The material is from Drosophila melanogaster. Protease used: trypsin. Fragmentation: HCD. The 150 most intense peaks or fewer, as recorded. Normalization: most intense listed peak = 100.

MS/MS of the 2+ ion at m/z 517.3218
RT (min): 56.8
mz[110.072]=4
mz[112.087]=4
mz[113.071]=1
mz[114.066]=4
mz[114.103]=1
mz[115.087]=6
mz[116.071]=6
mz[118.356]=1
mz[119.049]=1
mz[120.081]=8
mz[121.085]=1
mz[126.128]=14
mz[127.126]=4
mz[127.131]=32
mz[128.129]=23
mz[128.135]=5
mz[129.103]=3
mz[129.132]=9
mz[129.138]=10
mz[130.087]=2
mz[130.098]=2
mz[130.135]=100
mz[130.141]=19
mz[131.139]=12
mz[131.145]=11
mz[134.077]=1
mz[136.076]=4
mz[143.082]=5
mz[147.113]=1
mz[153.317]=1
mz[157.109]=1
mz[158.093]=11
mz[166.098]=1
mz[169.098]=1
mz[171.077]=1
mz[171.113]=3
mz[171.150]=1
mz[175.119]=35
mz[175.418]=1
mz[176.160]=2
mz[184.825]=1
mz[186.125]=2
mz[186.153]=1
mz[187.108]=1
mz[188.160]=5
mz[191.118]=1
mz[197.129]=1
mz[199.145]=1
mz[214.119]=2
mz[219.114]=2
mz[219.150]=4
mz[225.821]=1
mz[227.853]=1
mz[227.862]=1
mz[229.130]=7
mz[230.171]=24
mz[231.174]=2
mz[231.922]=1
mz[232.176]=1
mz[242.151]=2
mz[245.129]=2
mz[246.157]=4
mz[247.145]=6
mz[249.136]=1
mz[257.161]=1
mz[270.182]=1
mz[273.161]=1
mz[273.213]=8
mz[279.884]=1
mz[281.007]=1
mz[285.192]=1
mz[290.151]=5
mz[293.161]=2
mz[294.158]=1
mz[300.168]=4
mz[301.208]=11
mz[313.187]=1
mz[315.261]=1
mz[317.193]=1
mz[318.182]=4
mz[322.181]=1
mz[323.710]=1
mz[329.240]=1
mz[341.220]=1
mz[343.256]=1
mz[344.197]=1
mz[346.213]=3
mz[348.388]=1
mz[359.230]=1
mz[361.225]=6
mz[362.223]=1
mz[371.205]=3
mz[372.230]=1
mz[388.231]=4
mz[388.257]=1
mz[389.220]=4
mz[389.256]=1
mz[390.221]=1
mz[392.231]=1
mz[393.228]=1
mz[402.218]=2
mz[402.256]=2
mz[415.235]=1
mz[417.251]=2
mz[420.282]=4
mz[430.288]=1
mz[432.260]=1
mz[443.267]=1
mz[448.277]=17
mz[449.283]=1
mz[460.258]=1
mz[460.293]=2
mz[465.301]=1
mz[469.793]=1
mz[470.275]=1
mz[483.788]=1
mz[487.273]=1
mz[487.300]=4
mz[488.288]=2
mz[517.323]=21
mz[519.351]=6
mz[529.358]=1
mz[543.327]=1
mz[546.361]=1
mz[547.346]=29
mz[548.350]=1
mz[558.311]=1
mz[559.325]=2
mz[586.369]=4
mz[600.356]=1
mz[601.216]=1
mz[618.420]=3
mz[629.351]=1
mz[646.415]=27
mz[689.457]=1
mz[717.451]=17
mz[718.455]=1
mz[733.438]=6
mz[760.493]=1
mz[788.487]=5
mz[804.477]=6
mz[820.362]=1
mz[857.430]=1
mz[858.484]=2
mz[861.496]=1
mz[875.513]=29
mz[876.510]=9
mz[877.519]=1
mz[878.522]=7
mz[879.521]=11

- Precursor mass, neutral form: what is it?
  1032.629 Da [(m/z − 1.00728) × 2].

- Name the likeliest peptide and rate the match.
  #1 [TMT6plex]-AFVVAAAR | 99%

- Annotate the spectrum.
  y1+ +R: 175.119
y2+ +A: 246.157
y3+ +A: 317.193
y4+ +A: 388.231
y5+ +V: 487.300
y6+ +V: 586.369
y7+ +F: 733.438
b1+ +[TMT6plex]-A: 301.208
b2+ +F: 448.277
b3+ +V: 547.346
b4+ +V: 646.415
b5+ +A: 717.451
b6+ +A: 788.487
y1-H2O+: 157.109
y1-NH3+: 158.093
y2-NH3+: 229.130
y3-NH3+: 300.168
y4-NH3+: 371.205
y5-NH3+: 470.275
a1+: 273.213
a2+: 420.282
a3+: 519.351
a4+: 618.420
a5+: 689.457
a6+: 760.493
prec++: 517.323
int(AA-CO): 115.087
int(AA): 143.082
int(VA): 171.113
int(VV-CO): 171.150
int(VV): 199.145
int(AAA): 214.119
int(FV-CO): 219.150
int(VAA): 242.151
int(FV): 247.145
int(VVA): 270.182
int(VAAA): 313.187
int(VVAA): 341.220
int(FVV): 346.213
int(FVVA): 417.251
R-NH3 immonium: 112.087
F immonium: 120.081
cleaved tag: 230.171
reporter ion: 126.128
reporter ion: 127.126
reporter ion: 127.131
reporter ion: 128.129
reporter ion: 128.135
reporter ion: 129.132
reporter ion: 129.138
reporter ion: 130.135
reporter ion: 130.141
reporter ion: 131.139
reporter ion: 131.145
F immonium isotope: 121.085
cleaved tag isotope: 231.174
b2+ isotope: 449.283
b3+ isotope: 548.350
b5+ isotope: 718.455

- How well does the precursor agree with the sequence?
  m/z (calc) = 517.3214; error = +0.7 ppm.

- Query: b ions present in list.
  b1, b2, b3, b4, b5 and b6.